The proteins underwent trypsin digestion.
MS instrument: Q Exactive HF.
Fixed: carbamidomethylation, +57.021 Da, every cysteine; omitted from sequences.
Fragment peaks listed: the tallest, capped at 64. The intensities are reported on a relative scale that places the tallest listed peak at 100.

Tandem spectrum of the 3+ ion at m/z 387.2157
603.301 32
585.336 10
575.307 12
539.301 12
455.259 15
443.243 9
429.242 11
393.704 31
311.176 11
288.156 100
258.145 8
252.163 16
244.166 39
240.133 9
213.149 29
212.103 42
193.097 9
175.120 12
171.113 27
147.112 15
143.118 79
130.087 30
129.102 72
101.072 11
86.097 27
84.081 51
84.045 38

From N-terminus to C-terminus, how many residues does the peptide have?
The peptide is 9 residues long.

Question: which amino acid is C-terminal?
Lysine, written K.

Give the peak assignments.
84.045 (imm Q-NH3) | 84.081 (imm K-NH3) | 101.072 (imm Q) | 129.102 (y(1)-H2O) | 130.087 (y(1)-NH3) | 147.112 (y(1)) | 258.145 (y(2)-NH3) | 288.156 (b(4)^2) | 393.704 (b(6)^2) | 443.243 (b(7)^2) | 575.307 (b(4)) | 585.336 (y(5))

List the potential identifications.
RRFDPNVQK
Match probability: 0.99

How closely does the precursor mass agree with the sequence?
The computed m/z is 387.2159; the error is therefore -0.4 ppm.